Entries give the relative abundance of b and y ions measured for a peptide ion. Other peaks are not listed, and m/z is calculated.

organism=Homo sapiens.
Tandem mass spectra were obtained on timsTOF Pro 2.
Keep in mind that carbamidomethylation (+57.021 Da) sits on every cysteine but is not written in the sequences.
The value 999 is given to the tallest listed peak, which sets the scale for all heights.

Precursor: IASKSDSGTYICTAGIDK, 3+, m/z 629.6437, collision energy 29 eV
262.140 ... 402 y2+
375.224 ... 515 y3+
382.684 ... 865 y7++
424.211 ... 628 b9++
432.245 ... 474 y4+
503.282 ... 319 y5+
505.743 ... 340 b10++
599.792 ... 391 y11++
602.314 ... 258 b6+
604.330 ... 577 y6+
746.368 ... 247 b8+
764.361 ... 731 y7+
847.416 ... 350 b9+
877.445 ... 999 y8+
887.420 ... 433 y17++
1010.479 ... 608 b10+
1040.508 ... 247 y9+
1123.563 ... 371 b11+
1487.668 ... 237 y14+

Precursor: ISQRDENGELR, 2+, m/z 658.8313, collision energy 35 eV
288.203 ... 999 y2+
588.310 ... 849 y5+
717.353 ... 416 y6+
729.353 ... 400 b6+
843.396 ... 716 b7+
900.417 ... 416 b8+
1029.460 ... 383 b9+

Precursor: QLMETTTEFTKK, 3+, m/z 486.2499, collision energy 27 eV
275.208 ... 263 y2+
523.324 ... 302 y4+
652.366 ... 999 y5+
753.414 ... 670 y6+
955.509 ... 539 y8+